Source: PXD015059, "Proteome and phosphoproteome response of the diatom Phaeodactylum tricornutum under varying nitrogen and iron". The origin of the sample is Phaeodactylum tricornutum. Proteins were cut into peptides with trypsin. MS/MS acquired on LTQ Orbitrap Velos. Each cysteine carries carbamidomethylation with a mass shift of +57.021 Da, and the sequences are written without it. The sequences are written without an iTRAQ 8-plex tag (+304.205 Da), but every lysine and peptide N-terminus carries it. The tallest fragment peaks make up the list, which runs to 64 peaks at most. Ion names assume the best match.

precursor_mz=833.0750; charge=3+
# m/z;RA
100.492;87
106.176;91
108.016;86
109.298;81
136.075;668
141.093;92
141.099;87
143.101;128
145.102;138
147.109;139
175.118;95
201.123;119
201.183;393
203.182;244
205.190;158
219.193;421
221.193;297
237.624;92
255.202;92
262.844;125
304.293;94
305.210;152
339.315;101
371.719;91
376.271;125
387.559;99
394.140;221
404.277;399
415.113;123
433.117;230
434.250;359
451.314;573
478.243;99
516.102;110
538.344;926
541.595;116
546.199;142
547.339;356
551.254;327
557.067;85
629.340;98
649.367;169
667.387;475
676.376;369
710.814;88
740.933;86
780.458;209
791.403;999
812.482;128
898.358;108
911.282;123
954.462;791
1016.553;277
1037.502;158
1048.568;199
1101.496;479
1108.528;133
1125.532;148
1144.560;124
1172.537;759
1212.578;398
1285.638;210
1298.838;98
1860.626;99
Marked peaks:
* 451.31 = y1
* 538.34 = y2
* 667.39 = y3
* 1212.58 = y8
* 434.25 = b1
* 547.34 = b2
* 676.38 = b3
* 791.40 = b4
* 954.46 = b5
* 1101.50 = b6
* 1172.54 = b7
* 1108.53 = y7-NH3
* 1037.50 = b6-CH4SO
* 201.12 = internal LS
* 433.12 = internal SDDD
* 136.08 = imm. Y
* 305.21 = tag ion
First choice: Q[Deamidated]IEDYM[Oxidation]ALSDDDLESK
Confidence: 0.99
Molecular formula: C92[13C]14H169N23[15N]2O41S
Intensity explained: 53%
Bond coverage: 11 of 15
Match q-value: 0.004
Precursor neutral mass: 2496.203 Da